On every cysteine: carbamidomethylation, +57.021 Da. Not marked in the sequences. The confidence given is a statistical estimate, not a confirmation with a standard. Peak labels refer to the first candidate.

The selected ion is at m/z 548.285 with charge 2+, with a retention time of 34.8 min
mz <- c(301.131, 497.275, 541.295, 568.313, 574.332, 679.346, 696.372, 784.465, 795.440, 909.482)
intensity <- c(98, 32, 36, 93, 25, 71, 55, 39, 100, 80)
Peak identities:
| m/z | ion |
|---|---|
| 301.131 | b2 |
| 497.275 | y4 |
| 568.313 | y5 |
| 679.346 | y6-NH3 |
| 696.372 | y6 |
| 795.440 | y7 |
| 909.482 | y8 |
Possible sequences:
#1 WNVQAEIVH (prob. 0.99)
Mods: none
Theoretical neutral mass: 1094.5509 Da
Share of listed intensity explained: 84%
Backbone bonds with an ion: 5 of 8
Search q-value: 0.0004
Cleavage: one end was not made by the enzyme
Stretches of unproven order: E6-H9

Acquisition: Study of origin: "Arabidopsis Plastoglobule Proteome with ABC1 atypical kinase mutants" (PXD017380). Sample species: Arabidopsis thaliana. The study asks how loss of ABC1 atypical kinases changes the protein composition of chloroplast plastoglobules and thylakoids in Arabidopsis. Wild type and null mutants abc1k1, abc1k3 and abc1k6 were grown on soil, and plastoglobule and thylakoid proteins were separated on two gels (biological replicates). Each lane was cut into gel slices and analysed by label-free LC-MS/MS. Recorded for this sample: strain: Col-0; time: 2.5 weeks growth; medium: soil, 16 hour photoperiod. The digesting enzyme was trypsin. The mass spectrometer used for acquisition was Q Exactive.